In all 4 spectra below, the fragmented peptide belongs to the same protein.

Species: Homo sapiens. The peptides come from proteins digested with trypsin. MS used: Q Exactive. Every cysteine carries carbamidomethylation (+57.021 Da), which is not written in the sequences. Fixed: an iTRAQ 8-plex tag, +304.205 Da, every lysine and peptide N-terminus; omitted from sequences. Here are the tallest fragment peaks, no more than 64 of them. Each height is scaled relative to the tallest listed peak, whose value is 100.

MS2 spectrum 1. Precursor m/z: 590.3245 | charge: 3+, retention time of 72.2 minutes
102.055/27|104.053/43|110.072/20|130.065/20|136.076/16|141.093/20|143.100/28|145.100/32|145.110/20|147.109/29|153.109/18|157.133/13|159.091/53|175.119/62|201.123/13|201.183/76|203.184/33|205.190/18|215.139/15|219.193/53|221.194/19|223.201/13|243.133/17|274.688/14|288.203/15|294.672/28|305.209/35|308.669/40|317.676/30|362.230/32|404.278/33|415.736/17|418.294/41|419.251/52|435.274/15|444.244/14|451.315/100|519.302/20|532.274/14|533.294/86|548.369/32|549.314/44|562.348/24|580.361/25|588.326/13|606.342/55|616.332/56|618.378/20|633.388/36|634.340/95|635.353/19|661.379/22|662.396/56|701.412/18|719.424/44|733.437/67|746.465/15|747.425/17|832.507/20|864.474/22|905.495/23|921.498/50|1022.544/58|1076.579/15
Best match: GGNTLTGMALNFIR 0.99
Interpreted peaks: {"634.340": "b4", "533.294": "b3", "733.437": "y6", "175.119": "y1", "1022.544": "y9", "616.332": "b4-H2O", "662.396": "y5", "419.251": "b2", "921.498": "y8", "549.314": "y4", "104.053": "Imm-M", "362.230": "b1", "905.495": "b7", "864.474": "y7", "747.425": "b5", "435.274": "y3", "288.203": "y2"}

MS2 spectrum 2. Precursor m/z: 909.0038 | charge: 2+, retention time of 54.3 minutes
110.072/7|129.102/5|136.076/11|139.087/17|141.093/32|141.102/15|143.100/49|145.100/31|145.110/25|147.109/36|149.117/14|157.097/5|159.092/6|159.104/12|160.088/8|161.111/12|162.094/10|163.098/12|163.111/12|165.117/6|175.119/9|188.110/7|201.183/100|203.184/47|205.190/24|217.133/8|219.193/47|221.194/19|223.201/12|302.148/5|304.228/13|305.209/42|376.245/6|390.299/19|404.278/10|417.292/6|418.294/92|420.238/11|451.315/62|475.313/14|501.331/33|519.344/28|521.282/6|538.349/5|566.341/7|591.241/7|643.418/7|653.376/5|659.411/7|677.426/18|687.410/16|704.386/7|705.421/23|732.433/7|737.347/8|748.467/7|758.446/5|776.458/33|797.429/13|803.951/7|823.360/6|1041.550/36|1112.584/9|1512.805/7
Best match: ITWAPFGSSDK 0.99
Interpreted peaks: {"418.294": "b1", "451.315": "y1", "305.209": "intact tag", "1041.550": "y7", "501.331": "b2-H2O", "776.458": "b4", "519.344": "b2", "705.421": "b3", "390.299": "a1", "677.426": "a3", "687.410": "b3-H2O", "797.429": "y5", "1112.584": "y8", "748.467": "a4", "566.341": "y2", "591.241": "int. PFGSSD", "521.282": "y7(2+)", "159.092": "Imm-W", "653.376": "y3", "758.446": "b4-H2O", "302.148": "int. PFG"}

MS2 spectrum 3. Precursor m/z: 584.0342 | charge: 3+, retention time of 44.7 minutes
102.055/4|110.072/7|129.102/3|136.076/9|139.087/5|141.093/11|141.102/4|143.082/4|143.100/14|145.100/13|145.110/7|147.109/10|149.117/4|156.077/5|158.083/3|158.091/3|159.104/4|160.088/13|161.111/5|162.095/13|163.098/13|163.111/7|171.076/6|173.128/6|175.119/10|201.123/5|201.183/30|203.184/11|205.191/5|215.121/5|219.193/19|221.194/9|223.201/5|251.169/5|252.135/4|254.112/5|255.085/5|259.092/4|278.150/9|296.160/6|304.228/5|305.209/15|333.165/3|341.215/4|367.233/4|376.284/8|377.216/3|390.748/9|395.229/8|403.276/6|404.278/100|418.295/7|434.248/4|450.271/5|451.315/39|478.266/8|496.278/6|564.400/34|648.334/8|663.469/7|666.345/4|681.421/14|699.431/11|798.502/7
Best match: VPPTVTSTVLK 0.99
Interpreted peaks: {"404.278": "b1", "451.315": "y1", "564.400": "y2", "305.209": "intact tag", "681.421": "b4-H2O", "699.431": "b4", "278.150": "int. PPT-H2O", "376.284": "a1", "395.229": "int. PPTV", "663.469": "y3", "798.502": "b5", "296.160": "int. PPT", "496.278": "int. PPTVT"}

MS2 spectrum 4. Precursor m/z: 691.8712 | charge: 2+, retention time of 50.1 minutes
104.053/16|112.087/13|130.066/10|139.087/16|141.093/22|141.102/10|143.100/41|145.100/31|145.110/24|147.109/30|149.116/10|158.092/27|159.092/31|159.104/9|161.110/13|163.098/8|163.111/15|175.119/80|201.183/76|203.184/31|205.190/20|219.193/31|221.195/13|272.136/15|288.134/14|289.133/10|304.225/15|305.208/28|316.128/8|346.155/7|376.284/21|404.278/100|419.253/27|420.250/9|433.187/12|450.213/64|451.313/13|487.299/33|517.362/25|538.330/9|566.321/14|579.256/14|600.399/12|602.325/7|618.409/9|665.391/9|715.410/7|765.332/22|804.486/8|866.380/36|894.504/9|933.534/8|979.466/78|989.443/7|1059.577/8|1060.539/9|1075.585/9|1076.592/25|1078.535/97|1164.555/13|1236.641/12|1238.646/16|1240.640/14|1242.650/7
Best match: VLTWESGMR 0.99
Interpreted peaks: {"404.278": "b1", "175.119": "y1", "979.466": "y8", "450.213": "y4", "866.380": "y7", "159.092": "Imm-W", "158.092": "y1-NH3", "517.362": "b2", "765.332": "y6", "376.284": "a1", "104.053": "Imm-M", "288.134": "int. TW", "579.256": "y5", "112.087": "Imm-R-NH3", "433.187": "y4-NH3", "600.399": "b3-H2O", "289.133": "y2-NH3", "618.409": "b3", "1059.577": "b7-H2O", "804.486": "b4", "316.128": "int. WE", "933.534": "b5", "346.155": "y3-NH3"}

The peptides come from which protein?
Collagen alpha-1(XII) chain (COL12A1, Q99715).